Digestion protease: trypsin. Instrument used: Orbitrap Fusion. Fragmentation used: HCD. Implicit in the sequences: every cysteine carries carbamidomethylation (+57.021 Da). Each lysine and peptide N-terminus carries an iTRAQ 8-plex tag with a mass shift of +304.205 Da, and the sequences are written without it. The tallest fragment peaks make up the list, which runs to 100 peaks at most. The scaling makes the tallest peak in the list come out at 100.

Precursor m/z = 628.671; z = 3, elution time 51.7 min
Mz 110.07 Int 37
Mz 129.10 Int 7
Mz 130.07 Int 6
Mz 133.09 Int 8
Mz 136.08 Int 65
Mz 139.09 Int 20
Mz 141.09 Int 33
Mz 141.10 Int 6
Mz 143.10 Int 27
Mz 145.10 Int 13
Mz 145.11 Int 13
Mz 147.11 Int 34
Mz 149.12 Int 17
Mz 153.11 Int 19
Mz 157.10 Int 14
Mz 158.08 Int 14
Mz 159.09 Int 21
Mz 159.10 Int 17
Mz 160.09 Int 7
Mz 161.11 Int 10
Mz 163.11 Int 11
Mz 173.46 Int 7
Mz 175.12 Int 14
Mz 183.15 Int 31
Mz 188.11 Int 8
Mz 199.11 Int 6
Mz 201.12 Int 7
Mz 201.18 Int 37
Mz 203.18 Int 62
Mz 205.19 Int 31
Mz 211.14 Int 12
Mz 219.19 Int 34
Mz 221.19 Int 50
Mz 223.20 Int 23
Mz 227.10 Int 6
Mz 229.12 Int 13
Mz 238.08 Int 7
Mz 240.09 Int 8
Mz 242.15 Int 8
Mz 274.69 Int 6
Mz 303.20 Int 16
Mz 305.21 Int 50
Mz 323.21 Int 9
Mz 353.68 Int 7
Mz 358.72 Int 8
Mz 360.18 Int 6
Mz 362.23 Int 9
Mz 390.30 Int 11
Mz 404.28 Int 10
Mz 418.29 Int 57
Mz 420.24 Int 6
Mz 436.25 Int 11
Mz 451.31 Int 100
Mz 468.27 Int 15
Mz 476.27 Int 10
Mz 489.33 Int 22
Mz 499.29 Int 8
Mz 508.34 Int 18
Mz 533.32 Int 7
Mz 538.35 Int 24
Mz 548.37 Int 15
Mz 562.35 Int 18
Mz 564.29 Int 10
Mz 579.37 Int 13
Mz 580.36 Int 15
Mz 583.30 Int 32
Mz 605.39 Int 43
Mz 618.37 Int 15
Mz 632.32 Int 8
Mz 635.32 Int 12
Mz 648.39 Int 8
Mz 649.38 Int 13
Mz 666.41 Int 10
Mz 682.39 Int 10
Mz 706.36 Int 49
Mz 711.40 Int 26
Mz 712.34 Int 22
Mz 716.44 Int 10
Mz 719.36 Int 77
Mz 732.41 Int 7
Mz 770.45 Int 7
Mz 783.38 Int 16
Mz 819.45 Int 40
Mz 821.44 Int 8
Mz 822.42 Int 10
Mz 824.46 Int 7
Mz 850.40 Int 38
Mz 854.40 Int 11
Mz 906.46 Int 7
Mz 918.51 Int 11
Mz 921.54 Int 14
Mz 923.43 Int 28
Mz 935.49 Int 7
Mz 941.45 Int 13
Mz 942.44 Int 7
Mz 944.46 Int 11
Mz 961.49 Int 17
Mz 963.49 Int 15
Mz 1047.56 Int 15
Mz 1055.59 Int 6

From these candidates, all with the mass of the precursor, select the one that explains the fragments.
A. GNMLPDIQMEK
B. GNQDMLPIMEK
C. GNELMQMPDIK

Option B. The number of matched b and y ions is 6 for A, 9 for B and 3 for C.

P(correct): 99%
Marked peaks:
451.31 y1
580.36 y2
711.40 y3
921.54 y5
362.23 b1
476.27 b2
719.36 b4
850.40 b5
963.49 b6
562.35 y2-18
935.49 a6